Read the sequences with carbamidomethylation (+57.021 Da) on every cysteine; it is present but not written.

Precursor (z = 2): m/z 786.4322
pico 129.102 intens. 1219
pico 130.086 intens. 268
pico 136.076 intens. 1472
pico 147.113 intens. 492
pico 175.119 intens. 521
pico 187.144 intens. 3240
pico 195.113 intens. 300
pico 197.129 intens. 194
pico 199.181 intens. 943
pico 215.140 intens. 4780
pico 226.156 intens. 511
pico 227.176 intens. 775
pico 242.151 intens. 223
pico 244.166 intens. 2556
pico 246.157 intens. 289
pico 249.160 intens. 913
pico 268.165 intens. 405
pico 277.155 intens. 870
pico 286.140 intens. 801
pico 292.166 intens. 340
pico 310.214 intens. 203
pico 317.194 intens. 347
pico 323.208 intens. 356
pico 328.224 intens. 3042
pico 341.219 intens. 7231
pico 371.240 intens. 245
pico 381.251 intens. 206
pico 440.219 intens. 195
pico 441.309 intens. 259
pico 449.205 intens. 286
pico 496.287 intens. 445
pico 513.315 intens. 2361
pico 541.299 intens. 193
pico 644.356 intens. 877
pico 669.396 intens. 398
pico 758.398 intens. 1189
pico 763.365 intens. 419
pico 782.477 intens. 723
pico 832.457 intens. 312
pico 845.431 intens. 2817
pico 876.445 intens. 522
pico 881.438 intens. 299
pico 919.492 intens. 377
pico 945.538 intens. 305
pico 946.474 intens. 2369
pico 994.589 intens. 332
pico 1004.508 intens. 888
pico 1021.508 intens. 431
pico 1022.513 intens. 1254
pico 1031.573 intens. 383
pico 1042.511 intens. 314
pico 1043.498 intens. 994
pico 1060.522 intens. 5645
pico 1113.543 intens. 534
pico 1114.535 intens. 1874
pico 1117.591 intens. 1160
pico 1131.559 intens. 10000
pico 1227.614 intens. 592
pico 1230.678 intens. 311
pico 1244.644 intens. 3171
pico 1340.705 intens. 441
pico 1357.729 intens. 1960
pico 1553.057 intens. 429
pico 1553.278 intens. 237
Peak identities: 175.12: y1 | 246.16: y2 | 317.19: y3 | 513.32: y5 | 644.36: y6 | 758.40: y7 | 845.43: y8 | 946.47: y9 | 1060.52: y10 | 1131.56: y11 | 1244.64: y12 | 1357.73: y13 | 215.14: b2 | 328.22: b3 | 441.31: b4 | 496.29: y5-NH3 | 1043.50: y10-NH3 | 1113.54: y11-H2O | 1114.54: y11-NH3 | 1227.61: y12-NH3 | 1340.71: y13-NH3 | 197.13: b2-H2O | 310.21: b3-H2O | 187.14: a2 | 199.18: int IL-CO | 227.18: int IL | 242.15: int VAA | 268.17: int PVA
Peptide: TILIANTSNMPVAAR 0.99
Modifications: none | Chemical formula: C67H118N20O21S | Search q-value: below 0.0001 | Observed mass: 1570.850 Da | Stretches of unproven order: T1-I2, P11-V12
Probable co-eluting peptide: GDIYKGELQLIPPK, 2+, precursor 785.95. Ions: 147.11: y1 | 244.17: y2 | 286.14: b3 | 341.22: y3 | 449.21: b4 | 763.37: b7 | 876.45: b8 | 994.59: y9 | 1004.51: b9 | 1117.59: b10 | 1230.68: b11

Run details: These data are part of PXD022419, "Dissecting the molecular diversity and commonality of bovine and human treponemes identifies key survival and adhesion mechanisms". Conditions of this sample: organism: Treponema phagedenis; material: cell pellet. Digestion protease: trypsin. Spectrometer: Q Exactive.